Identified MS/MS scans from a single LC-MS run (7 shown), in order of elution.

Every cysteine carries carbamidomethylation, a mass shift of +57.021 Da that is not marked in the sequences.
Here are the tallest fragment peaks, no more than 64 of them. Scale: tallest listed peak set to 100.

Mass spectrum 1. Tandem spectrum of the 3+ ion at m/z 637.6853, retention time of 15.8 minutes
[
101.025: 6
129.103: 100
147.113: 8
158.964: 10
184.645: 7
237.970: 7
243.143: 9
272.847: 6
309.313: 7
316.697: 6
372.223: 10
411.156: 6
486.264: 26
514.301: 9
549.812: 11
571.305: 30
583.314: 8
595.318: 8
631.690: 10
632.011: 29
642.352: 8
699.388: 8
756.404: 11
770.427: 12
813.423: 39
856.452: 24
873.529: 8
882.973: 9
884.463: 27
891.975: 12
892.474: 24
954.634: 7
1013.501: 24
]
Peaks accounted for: 147.113: y1 +K; 372.223: y4 +PGA; 486.264: y6 +GG; 699.388: y9 +GGV; 756.404: y10 +G; 813.423: y11 +G; 884.463: y12 +A; 1013.501: y13 +E; 571.305: y14(2+) +K; 856.452: y19(2+); 891.975: y20(2+) +A; 642.352: b6; 514.301: b9(2+) +KKE; 549.812: b10(2+) +A; 770.427: b17(2+); 882.973: b20(2+) +PGA; 129.103: y1-H2O; 631.690: p-H2O(3+); 632.011: p-NH3(3+); 243.143: int NK; 892.474: y20(2+) iso1
Assignment: KAAENKKKEAGGGGVGGPGAK 0.99
Source protein: SERPINE1 mRNA-binding protein 1 (SERBP1, Q8NC51)
Order not fixed by the main ion series: A3-K6, G13-V15, P18-A20

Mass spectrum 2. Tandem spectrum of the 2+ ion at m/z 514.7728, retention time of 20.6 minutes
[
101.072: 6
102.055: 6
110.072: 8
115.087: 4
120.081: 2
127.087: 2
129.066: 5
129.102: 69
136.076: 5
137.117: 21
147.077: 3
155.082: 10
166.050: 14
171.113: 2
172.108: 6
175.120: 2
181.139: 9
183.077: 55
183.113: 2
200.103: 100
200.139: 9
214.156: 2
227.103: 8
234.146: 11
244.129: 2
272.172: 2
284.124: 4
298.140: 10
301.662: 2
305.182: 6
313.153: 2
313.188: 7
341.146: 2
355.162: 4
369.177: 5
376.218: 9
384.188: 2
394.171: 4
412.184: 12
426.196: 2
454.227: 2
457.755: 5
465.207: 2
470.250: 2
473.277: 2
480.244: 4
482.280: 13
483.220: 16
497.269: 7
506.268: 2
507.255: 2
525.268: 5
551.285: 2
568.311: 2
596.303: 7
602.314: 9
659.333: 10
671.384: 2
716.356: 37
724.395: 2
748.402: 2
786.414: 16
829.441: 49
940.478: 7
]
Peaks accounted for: 234.146: y2 +KS; 305.182: y3 +A; 376.218: y4 +A; 602.314: y6 +PE; 301.662: y6(2+); 659.333: y7 +G; 716.356: y8 +G; 829.441: y9 +L; 200.103: b2 +AQ; 313.188: b3 +L; 244.129: y5-H2O(2+); 940.478: y10-NH3; 470.250: y10-H2O(2+); 183.077: b2-NH3; 507.255: b6-NH3; 172.108: a2; 127.087: int GP-CO; 155.082: int GP; 171.113: int LG; 200.139: int AK; 227.103: int PE; 284.124: int GPE; 298.140: int PEA; 341.146: int GGPE; 355.162: int GPEA; 369.177: int PEAA; 497.269: int PEAAK; 101.072: Q immonium; 102.055: E immonium
Assignment: AQLGGPEAAKS 0.99
Source protein: Heat shock protein beta-1 (HSPB1, P04792)
Order not fixed by the main ion series: A1-Q2, P6-E7, K10-S11

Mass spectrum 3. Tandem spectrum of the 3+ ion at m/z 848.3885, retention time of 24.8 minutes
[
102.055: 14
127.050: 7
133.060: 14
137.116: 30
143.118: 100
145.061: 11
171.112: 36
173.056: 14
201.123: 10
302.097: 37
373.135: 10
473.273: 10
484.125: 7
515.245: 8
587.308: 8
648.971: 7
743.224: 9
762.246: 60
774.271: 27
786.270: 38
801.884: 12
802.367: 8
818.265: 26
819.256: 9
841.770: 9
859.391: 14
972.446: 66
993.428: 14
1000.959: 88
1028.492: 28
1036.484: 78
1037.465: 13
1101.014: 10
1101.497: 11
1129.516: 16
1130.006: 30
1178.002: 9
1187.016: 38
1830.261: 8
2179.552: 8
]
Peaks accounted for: 473.273: y5; 587.308: y6 +N; 1028.492: y10; 801.884: y15(2+); 859.391: y16(2+) +D; 972.446: y18(2+) +PE; 1000.959: y19(2+) +G; 1036.484: y20(2+) +A; 1101.014: y21(2+) +E; 1129.516: y22(2+) +G; 1187.016: y23(2+) +N[Deamidated]; 171.112: b2 +GL; 201.123: y2-NH3; 1178.002: y23-H2O(2+); 143.118: a2; 145.061: int N[Deamidated]G-CO; 173.056: int N[Deamidated]G; 302.097: int N[Deamidated]GE; 373.135: int N[Deamidated]GEA; 102.055: E immonium
Assignment: GLN[Deamidated]GEAGPEDSTRETPSQENGPTAK 0.90
Source protein: Protein phosphatase 1G (PPM1G, O15355)
Order not fixed by the main ion series: G1-L2, P8-E9, S11-T15, P16-E19, G21-K25

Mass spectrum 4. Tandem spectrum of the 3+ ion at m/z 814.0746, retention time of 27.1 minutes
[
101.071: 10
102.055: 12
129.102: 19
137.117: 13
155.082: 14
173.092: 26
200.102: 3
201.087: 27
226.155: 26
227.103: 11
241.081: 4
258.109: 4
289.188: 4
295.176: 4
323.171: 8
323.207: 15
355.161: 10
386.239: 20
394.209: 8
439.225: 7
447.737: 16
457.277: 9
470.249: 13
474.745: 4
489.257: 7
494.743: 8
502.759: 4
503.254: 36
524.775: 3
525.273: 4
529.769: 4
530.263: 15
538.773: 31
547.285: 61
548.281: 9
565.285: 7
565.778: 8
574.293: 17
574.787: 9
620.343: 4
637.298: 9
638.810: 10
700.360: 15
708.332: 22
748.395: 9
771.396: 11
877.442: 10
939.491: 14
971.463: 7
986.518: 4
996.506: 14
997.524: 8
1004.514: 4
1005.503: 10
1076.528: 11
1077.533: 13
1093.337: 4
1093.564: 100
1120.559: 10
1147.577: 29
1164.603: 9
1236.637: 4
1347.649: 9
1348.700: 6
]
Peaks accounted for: 289.188: y3 +KAA; 386.239: y4 +P; 457.277: y5 +A; 700.360: y8 +GGE; 771.396: y9 +A; 939.491: y11 +PA; 470.249: y11(2+); 996.506: y12 +G; 1093.564: y13 +P; 547.285: y13(2+); 1164.603: y14 +A; 1120.559: y24(2+); 201.087: b2 +AE; 474.745: b9(2+); 1077.533: b10 +E; 638.810: b12(2+) +QA; 1347.649: b13 +A; 1076.528: b23(2+); 538.773: y13-NH3(2+); 1147.577: y14-NH3; 574.293: y14-NH3(2+); 530.263: b10-H2O(2+); 173.092: a2; 155.082: int PG; 200.102: int QA; 226.155: int PK; 227.103: int EP; 258.109: int EQ; 323.171: int APGP; 323.207: int PPK; 355.161: int PEQ; 394.209: int PGPAA; 620.343: int PPKAPE; 101.071: Q immonium; 102.055: E immonium
Assignment: AEPPKAPEQEQAAPGPAAGGEAPKAA 0.90
Source protein: Brain acid soluble protein 1 (BASP1, P80723)
Order not fixed by the main ion series: A1-E2, P3-Q9, Q11-A12, P16-A17, G19-E21, K24-A26

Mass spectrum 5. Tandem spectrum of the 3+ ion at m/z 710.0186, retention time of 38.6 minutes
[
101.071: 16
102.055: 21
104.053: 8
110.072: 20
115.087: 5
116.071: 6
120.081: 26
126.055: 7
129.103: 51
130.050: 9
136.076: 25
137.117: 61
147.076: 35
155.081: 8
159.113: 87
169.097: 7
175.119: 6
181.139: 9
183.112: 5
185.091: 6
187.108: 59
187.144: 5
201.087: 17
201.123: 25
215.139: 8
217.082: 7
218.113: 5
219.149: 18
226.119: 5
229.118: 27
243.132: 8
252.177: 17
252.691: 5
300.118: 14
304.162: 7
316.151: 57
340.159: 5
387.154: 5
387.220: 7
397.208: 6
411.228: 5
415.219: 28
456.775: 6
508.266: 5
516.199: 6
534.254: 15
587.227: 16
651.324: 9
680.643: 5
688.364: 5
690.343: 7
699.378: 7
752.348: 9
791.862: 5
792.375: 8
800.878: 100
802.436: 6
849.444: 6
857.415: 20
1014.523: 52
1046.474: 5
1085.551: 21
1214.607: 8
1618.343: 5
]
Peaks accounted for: 175.119: y1 +R; 304.162: y2 +E; 802.436: y6; 1014.523: y8 +PD; 1085.551: y9 +A; 1214.607: y10 +E; 651.324: y11(2+) +S; 752.348: y13(2+) +SD; 800.878: y14(2+) +P; 857.415: y15(2+) +L; 187.108: b2 +SV; 316.151: b3 +E; 415.219: b4 +V; 791.862: y14-H2O(2+); 169.097: b2-H2O; 397.208: b4-H2O; 159.113: a2; 185.091: int PS; 201.087: int EA; 201.123: int VE-CO; 217.082: int SE; 229.118: int VE; 300.118: int PSD; 387.154: int QEE; 101.071: Q immonium; 102.055: E immonium
Assignment: SVEVLPSDSEAPDLKQEER 0.99
Source protein: GTPase-activating protein and VPS9 domain-containing protein 1 (GAPVD1, Q14C86)
Order not fixed by the main ion series: S1-V2, S7-D8, P12-D13, L14-E17

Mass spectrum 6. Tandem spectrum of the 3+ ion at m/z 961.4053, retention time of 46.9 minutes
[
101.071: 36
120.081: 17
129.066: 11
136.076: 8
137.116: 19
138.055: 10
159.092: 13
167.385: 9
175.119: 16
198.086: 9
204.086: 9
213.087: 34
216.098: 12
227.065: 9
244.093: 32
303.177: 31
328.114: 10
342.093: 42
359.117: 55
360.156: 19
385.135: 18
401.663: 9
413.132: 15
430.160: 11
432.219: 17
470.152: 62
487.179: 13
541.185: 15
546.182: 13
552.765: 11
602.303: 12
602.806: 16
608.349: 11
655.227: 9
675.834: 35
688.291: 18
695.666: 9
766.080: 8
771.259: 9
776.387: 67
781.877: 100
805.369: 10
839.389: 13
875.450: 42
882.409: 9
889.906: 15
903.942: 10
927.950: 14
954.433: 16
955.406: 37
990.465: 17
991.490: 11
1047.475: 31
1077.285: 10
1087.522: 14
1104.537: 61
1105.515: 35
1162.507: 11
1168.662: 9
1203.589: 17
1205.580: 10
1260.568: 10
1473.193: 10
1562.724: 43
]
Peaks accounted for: 175.119: y1 +R; 303.177: y2 +Q; 432.219: y3 +E; 776.387: y6 +SEK; 875.450: y7 +V; 1104.537: y9 +ND; 552.765: y9(2+); 1203.589: y10 +V; 602.303: y10(2+); 675.834: y11(2+) +F; 1562.724: y13 +PD; 781.877: y13(2+); 839.389: y14(2+) +D; 889.906: y15(2+) +T; 954.433: y16(2+) +E; 1047.475: y17(2+) +W; 1162.507: y19(2+) +DD; 244.093: b2 +QD; 359.117: b3 +D; 430.160: b4 +A; 487.179: b5 +G; 227.065: b2-NH3; 342.093: b3-NH3; 413.132: b4-NH3; 470.152: b5-NH3; 541.185: b6-NH3; 655.227: b7-H2O; 101.071: a1; 216.098: a2; 955.406: p-NH3(3+); 129.066: int AG; 213.087: int DP; 328.114: int DPD; 360.156: int PDF; 546.182: int DDWE; 688.291: int PDFVND; 120.081: F immonium; 159.092: W immonium; 602.806: y10(2+) iso1
Assignment: QDDAGADDWETDPDFVNDVSEKEQR isolated at M+1 0.90
Source protein: Src substrate cortactin (CTTN, Q14247)
Order not fixed by the main ion series: Q1-D2, P13-D14, N17-D18, S20-K22

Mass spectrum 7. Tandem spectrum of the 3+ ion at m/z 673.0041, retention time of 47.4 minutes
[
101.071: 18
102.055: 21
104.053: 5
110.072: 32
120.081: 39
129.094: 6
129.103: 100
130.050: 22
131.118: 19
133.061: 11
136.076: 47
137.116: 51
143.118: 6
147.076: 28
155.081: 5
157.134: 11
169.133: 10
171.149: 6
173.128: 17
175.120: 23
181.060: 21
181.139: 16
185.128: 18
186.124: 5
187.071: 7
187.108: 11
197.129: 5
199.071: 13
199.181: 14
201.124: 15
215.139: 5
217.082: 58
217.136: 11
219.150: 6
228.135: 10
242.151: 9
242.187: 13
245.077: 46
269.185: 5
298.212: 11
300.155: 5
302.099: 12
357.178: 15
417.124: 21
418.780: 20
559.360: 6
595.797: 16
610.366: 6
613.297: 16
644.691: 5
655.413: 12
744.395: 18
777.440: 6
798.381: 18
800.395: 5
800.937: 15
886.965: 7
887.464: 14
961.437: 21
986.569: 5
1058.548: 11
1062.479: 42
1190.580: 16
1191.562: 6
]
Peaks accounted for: 175.120: y1 +R; 613.297: y5; 798.381: y7 +GQ; 961.437: y8 +Y; 1062.479: y9 +T; 1190.580: y10 +K; 595.797: y10(2+); 744.395: y13(2+) +ALL; 800.937: y14(2+) +I; 886.965: y16(2+) +GD; 245.077: b2 +DE; 302.099: b3 +G; 417.124: b4 +D; 217.082: a2; 298.212: int IAL; 300.155: int DIA; 357.178: int GDIA; 101.071: Q immonium; 102.055: E immonium; 136.076: Y immonium; 887.464: y16(2+) iso1
Assignment: DEGDIALLKTYGQSTYSR 0.99
Source protein: 26S proteasome regulatory subunit 7 (PSMC2, P35998)
Order not fixed by the main ion series: D1-E2, A6-L8, G12-Q13, S14-S17

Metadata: Species sampled: Homo sapiens. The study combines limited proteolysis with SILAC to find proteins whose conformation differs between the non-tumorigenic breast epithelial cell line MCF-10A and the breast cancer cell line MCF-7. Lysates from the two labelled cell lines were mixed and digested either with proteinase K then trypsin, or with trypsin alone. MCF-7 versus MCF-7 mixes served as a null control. Experimental condition: strain: MCF-7; material: cell lysate; method: SILAC, Q Exactive; silac pair: MCF-7 vs MCF-7 control. Spectra were acquired by HCD fragmentation.